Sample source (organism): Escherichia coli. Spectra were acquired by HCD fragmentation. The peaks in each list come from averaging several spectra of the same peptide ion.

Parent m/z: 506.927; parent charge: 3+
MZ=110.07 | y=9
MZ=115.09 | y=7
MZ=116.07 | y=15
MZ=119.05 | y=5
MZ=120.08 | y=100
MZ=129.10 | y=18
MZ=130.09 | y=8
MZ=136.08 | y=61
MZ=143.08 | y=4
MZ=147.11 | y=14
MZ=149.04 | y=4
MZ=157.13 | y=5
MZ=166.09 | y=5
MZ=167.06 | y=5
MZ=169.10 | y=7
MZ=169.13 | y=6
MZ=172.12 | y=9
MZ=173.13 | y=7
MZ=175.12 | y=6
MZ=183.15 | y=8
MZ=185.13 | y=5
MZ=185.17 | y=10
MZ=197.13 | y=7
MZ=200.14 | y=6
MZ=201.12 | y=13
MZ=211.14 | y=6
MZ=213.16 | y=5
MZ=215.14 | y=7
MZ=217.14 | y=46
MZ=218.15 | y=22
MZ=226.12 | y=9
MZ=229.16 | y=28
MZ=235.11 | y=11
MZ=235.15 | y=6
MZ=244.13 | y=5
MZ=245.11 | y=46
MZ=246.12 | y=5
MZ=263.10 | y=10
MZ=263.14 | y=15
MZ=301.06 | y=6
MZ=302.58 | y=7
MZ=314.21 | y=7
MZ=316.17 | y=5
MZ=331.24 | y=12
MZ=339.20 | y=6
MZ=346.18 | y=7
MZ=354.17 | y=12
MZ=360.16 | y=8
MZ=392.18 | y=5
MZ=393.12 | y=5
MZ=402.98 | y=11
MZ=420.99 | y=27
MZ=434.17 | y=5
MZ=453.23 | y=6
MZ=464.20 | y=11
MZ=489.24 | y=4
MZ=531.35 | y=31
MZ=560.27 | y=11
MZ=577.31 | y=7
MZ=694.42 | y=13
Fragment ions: [(147.11, "y1"), (218.15, "y2"), (331.24, "y3"), (531.35, "y5"), (694.42, "y6"), (360.16, "b3"), (129.10, "y1-H2O"), (130.09, "y1-NH3"), (200.14, "y2-H2O"), (201.12, "y2-NH3"), (314.21, "y3-NH3"), (339.20, "y6-NH3++"), (217.14, "a2"), (157.13, "int IA-CO"), (185.13, "int IA"), (235.11, "int DF-CO"), (263.10, "int DF"), (434.17, "int DFGN"), (120.08, "immonium F"), (136.08, "immonium Y")]
Peptide matches:
1. MIDFGNFYSLIAK, probability 99%
Calculated mass: 1517.7588 Da
Explained intensity: 52%
Backbone bonds with an ion: 6 of 12
Species: Escherichia coli
Order not fixed by the main ion series: M1-D3, F4-F7, S9-L10